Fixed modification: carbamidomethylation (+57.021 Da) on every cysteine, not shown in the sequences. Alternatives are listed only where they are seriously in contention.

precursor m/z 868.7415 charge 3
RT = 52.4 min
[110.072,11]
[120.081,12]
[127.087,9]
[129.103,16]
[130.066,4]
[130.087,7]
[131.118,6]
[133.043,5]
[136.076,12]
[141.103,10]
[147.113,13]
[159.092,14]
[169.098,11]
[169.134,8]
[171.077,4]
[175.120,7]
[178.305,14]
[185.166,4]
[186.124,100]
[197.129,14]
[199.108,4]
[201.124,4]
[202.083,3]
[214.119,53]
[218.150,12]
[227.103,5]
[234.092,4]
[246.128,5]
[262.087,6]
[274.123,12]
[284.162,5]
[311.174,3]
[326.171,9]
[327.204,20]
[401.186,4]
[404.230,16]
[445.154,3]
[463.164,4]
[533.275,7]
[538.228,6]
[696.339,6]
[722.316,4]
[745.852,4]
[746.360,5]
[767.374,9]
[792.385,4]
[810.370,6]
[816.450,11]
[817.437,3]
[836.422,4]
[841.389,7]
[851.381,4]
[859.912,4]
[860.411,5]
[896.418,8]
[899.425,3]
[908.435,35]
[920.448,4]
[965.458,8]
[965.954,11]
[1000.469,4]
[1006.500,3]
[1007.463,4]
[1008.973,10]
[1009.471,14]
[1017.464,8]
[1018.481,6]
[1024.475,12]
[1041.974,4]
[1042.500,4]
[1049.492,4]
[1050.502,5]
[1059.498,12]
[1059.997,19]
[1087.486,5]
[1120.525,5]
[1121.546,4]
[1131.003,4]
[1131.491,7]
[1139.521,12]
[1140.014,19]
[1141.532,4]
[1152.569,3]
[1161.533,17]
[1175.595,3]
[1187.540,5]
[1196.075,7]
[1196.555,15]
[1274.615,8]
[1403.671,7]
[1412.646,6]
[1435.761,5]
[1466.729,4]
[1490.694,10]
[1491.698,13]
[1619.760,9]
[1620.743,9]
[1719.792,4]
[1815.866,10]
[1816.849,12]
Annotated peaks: [(110.072, "imm H"), (129.103, "y1-H2O"), (130.087, "y1-NH3"), (133.043, "imm C(cam)"), (136.076, "imm Y"), (147.113, "y1"), (159.092, "imm W"), (169.134, "internal PV-CO"), (186.124, "a2"), (197.129, "internal PV"), (201.124, "y2-NH3"), (202.083, "internal SN"), (214.119, "b2"), (218.150, "y2"), (234.092, "internal CT-CO"), (246.128, "internal LC-CO"), (262.087, "internal CT"), (274.123, "internal LC"), (311.174, "internal NPV"), (326.171, "internal PVE"), (327.204, "b3"), (404.230, "y3"), (463.164, "internal CTSN"), (533.275, "y4"), (696.339, "y5"), (745.852, "y12++"), (767.374, "y6"), (810.370, "y13++"), (859.912, "y14++"), (860.411, "y14++ iso1"), (896.418, "y7"), (899.425, "y15-H2O++"), (908.435, "y15++"), (965.458, "y16++"), (965.954, "y16++ iso1"), (1000.469, "y17-NH3++"), (1007.463, "y8-NH3"), (1008.973, "y17++"), (1009.471, "y17++ iso1"), (1024.475, "y8"), (1050.502, "y18-H2O++"), (1059.498, "y18++"), (1059.997, "y18++ iso1"), (1131.003, "y19-NH3++"), (1139.521, "y19++"), (1140.014, "y19++ iso1"), (1161.533, "y9"), (1187.540, "y20-NH3++"), (1274.615, "y10"), (1403.671, "y11"), (1490.694, "y12"), (1491.698, "y12 iso1"), (1815.866, "y15")]
Candidates, best first:
* NVLCTSNPVESELHQEAYEWAK, 99%
Modified residues: only the fixed ones | Theoretical neutral mass: 2603.1962 Da | Error: +2.5 ppm | Share of listed intensity explained: 69% | Cleavages seen: 20 of 21 | Stretches of unproven order: N1-V2

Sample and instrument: The digest was prepared with trypsin. Mass spectrometer Orbitrap Fusion Lumos, fragmentation HCD.